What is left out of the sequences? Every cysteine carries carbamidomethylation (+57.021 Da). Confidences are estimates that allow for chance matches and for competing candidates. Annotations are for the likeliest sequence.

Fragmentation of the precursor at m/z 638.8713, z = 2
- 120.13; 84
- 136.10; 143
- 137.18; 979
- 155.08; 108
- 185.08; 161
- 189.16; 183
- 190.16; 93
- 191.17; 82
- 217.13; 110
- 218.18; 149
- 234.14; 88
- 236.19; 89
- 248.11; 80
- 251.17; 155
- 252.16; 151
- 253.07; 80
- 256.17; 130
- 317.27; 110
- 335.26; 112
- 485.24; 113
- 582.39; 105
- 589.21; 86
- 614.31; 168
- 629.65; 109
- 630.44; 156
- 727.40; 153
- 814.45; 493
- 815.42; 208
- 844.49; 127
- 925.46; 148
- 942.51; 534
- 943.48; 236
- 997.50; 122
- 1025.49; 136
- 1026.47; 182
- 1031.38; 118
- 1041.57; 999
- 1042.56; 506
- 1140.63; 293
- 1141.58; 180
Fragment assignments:
- 185.08: y1
- 256.17: y2
- 485.24: y4
- 614.31: y5
- 727.40: y6
- 814.45: y7
- 942.51: y8
- 1041.57: y9
- 1140.63: y10
- 236.19: b2
- 335.26: b3
- 925.46: y8-17
- 218.18: b2-18
- 317.27: b3-18
- 815.42: y7 iso1
- 943.48: y8 iso1
- 1042.56: y9 iso1
- 1141.58: y10 iso1
Candidate: K(+8)VVQSLEQTAR(+10)
Confidence: secure, 99%
Modifications: a heavy SILAC label on K1 and a heavy SILAC label on R11 | Elemental formula: C41[13C]12H95N11[15N]6O18 | Theoretical neutral mass: 1275.7266 Da | Mass error: +1.2 ppm | Backbone bonds with an ion: 9 of 10 | Protein match: Translin (TSN, Q15631) | Position in protein: 26-36 | Neutral mass: 1275.728 Da | Residues whose order the peaks leave open: Q8-T9

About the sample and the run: In terms of species, the sample is from Homo sapiens. Spectrometer: Orbitrap Fusion. Fragments were measured at unit resolution, so match them within 0.5 m/z.